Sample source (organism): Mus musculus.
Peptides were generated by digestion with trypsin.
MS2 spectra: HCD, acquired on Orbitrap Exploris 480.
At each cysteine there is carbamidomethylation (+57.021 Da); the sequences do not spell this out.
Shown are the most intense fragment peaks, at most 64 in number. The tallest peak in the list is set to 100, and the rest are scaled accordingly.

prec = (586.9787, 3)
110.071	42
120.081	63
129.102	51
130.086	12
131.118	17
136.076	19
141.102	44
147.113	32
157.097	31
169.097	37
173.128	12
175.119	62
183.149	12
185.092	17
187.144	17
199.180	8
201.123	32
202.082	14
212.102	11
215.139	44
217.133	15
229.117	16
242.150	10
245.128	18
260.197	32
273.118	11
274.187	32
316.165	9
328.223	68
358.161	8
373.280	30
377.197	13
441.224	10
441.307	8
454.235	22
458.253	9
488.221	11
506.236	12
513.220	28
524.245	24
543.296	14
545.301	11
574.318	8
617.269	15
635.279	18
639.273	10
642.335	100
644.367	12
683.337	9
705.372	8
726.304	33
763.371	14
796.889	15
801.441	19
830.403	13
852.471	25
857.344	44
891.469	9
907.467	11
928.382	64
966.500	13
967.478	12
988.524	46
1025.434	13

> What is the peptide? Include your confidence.
* VEELKGHNPLPSPWR 99%

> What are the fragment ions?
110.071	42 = imm. H
120.081	63 = unknown
129.102	51 = unknown
130.086	12 = unknown
131.118	17 = unknown
136.076	19 = unknown
141.102	44 = unknown
147.113	32 = unknown
157.097	31 = unknown
169.097	37 = unknown
173.128	12 = unknown
175.119	62 = y1
183.149	12 = unknown
185.092	17 = unknown
187.144	17 = unknown
199.180	8 = unknown
201.123	32 = a2
202.082	14 = unknown
212.102	11 = unknown
215.139	44 = unknown
217.133	15 = unknown
229.117	16 = b2
242.150	10 = unknown
245.128	18 = unknown
260.197	32 = unknown
273.118	11 = unknown
274.187	32 = unknown
316.165	9 = unknown
328.223	68 = unknown
358.161	8 = b3
373.280	30 = unknown
377.197	13 = unknown
441.224	10 = y3-NH3
441.307	8 = unknown
454.235	22 = b8 2+
458.253	9 = y3
488.221	11 = unknown
506.236	12 = unknown
513.220	28 = unknown
524.245	24 = unknown
543.296	14 = unknown
545.301	11 = unknown
574.318	8 = unknown
617.269	15 = unknown
635.279	18 = unknown
639.273	10 = unknown
642.335	100 = y5
644.367	12 = unknown
683.337	9 = unknown
705.372	8 = unknown
726.304	33 = unknown
763.371	14 = unknown
796.889	15 = unknown
801.441	19 = unknown
830.403	13 = unknown
852.471	25 = y7
857.344	44 = unknown
891.469	9 = unknown
907.467	11 = b8
928.382	64 = unknown
966.500	13 = unknown
967.478	12 = unknown
988.524	46 = unknown
1025.434	13 = unknown
Likely co-fragmented peptide: FPAMSDAYDR, 2+, precursor 586.75. Ions: b2 245.128, b3 316.165, y4 524.245, y5 639.273, y6 726.304, y7 857.344, y8 928.382, y9 1025.434